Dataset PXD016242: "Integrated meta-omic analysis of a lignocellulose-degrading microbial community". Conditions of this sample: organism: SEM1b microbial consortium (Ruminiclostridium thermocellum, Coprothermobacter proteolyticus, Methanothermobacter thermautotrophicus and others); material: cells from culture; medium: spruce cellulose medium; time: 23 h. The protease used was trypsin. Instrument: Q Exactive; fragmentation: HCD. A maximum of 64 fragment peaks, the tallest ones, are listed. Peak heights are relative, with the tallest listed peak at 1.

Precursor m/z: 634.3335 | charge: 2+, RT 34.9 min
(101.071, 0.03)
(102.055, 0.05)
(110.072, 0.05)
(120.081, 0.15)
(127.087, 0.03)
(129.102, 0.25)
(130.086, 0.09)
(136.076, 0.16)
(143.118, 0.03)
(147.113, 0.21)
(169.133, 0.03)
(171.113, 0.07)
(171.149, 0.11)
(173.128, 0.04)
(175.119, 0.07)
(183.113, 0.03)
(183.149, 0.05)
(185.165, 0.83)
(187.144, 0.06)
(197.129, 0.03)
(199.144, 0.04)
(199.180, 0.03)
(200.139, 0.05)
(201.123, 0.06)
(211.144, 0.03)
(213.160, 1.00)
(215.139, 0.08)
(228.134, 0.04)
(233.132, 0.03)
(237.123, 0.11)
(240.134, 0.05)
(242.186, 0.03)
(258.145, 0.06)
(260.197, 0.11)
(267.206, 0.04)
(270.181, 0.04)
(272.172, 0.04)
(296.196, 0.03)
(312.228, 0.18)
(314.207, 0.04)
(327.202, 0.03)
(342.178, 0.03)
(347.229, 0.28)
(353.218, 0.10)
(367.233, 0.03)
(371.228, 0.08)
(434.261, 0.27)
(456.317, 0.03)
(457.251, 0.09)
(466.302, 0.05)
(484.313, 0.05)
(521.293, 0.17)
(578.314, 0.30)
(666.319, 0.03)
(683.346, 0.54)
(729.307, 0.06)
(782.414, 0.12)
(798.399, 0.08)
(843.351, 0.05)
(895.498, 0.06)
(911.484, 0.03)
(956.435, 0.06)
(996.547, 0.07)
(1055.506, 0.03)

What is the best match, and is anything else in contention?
{"VLVINC[Trioxidation]GSSSLK": 0.90}

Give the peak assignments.
213.160 = b2; 185.165 = a2; 578.314 = y6; 347.229 = y3; 434.261 = y4; 129.102 = y1-H2O; 147.113 = y1; 312.228 = b3; 521.293 = y5; 260.197 = y2; 130.086 = y1-NH3; 201.123 = SL internal; 729.307 = y7; 956.435 = y9; 200.139 = IN-CO internal; 843.351 = y8; 228.134 = IN internal; 173.128 = SL-CO internal; 183.113 = SL-H2O internal; 327.202 = VIN internal; 1055.506 = y10; 242.186 = y2-H2O

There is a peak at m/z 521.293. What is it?
For m/z 521.293, the assignment is y5: the last 5 residues (SSSLK), charge 1+.

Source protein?
Acetate kinase (ackA, F4LVK7, Tepidanaerobacter acetatoxydans), residues 4 to 15.

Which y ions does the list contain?
y1, y2, y3, y4, y5, y6, y7, y8, y9 and y10.